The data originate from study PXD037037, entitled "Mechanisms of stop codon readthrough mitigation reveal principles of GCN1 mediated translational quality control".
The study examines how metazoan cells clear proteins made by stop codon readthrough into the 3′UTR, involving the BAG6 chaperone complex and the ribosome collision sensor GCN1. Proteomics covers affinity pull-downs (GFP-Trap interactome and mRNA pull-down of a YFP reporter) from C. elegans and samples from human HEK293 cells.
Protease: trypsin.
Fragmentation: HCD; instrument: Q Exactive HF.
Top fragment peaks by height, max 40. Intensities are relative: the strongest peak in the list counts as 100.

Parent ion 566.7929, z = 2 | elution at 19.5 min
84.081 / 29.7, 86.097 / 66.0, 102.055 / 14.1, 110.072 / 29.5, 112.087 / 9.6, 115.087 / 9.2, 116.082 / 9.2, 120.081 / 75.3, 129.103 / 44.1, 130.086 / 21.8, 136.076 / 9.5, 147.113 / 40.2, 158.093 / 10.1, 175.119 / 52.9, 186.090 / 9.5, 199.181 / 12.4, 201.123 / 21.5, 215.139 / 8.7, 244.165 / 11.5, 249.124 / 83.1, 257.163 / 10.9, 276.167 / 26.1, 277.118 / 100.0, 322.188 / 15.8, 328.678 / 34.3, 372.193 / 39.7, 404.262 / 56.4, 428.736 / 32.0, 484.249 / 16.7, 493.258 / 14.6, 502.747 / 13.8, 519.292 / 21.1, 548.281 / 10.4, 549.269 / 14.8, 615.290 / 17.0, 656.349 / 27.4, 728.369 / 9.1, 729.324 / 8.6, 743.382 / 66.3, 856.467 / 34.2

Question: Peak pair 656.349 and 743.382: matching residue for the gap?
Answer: The two peaks differ by 87.033; this matches serine (S), residue mass 87.032.

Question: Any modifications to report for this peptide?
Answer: No, there is none to report.

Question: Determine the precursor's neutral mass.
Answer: Neutral mass: 1131.571 Da; formula: (m/z − 1.00728) × 2.

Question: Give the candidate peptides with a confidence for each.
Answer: FEISHDTRK
P(correct): 0.99
Alternative assignments: none close

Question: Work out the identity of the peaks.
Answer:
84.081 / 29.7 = K-NH3 immonium, 86.097 / 66.0 = L/I immonium, 102.055 / 14.1 = E immonium, 110.072 / 29.5 = H immonium, 112.087 / 9.6 = R-NH3 immonium, 115.087 / 9.2 = none, 116.082 / 9.2 = none, 120.081 / 75.3 = F immonium, 129.103 / 44.1 = y1-H2O, 130.086 / 21.8 = y1-NH3, 136.076 / 9.5 = none, 147.113 / 40.2 = y1, 158.093 / 10.1 = none, 175.119 / 52.9 = none, 186.090 / 9.5 = none, 199.181 / 12.4 = none, 201.123 / 21.5 = internal IS, 215.139 / 8.7 = none, 244.165 / 11.5 = none, 249.124 / 83.1 = a2, 257.163 / 10.9 = none, 276.167 / 26.1 = none, 277.118 / 100.0 = b2, 322.188 / 15.8 = none, 328.678 / 34.3 = y5 2+, 372.193 / 39.7 = y6 2+, 404.262 / 56.4 = y3, 428.736 / 32.0 = y7 2+, 484.249 / 16.7 = y8-H2O 2+, 493.258 / 14.6 = y8 2+, 502.747 / 13.8 = none, 519.292 / 21.1 = y4, 548.281 / 10.4 = none, 549.269 / 14.8 = none, 615.290 / 17.0 = none, 656.349 / 27.4 = y5, 728.369 / 9.1 = none, 729.324 / 8.6 = b6, 743.382 / 66.3 = y6, 856.467 / 34.2 = y7

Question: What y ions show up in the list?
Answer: y1, y3, y4, y5, y6, y7 and y8.